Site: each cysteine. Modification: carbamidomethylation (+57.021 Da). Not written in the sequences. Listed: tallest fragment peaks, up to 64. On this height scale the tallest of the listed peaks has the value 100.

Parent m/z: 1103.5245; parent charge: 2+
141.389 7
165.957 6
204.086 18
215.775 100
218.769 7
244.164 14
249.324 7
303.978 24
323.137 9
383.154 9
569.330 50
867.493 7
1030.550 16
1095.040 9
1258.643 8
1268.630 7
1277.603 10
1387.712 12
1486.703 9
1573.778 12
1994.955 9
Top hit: EETSGESVEDIYANIPDLPK
Est. probability: 0.90
Mods: none; Elemental formula: C95H148N22O38; Bond coverage: 6 of 19; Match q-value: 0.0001; Neutral mass: 2205.034 Da
Fragment matches:
141.389 7 ?
165.957 6 ?
204.086 18 ?
215.775 100 ?
218.769 7 ?
244.164 14 y2
249.324 7 ?
303.978 24 ?
323.137 9 ?
383.154 9 ?
569.330 50 y5
867.493 7 y8
1030.550 16 y9
1095.040 9 ?
1258.643 8 y11
1268.630 7 ?
1277.603 10 ?
1387.712 12 y12
1486.703 9 ?
1573.778 12 ?
1994.955 9 ?

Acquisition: The sample originates from Bos taurus. Sample details: material: hypothalamic arcuate nucleus. enzyme=trypsin. Note that the data were acquired on Q Exactive HF with HCD fragmentation.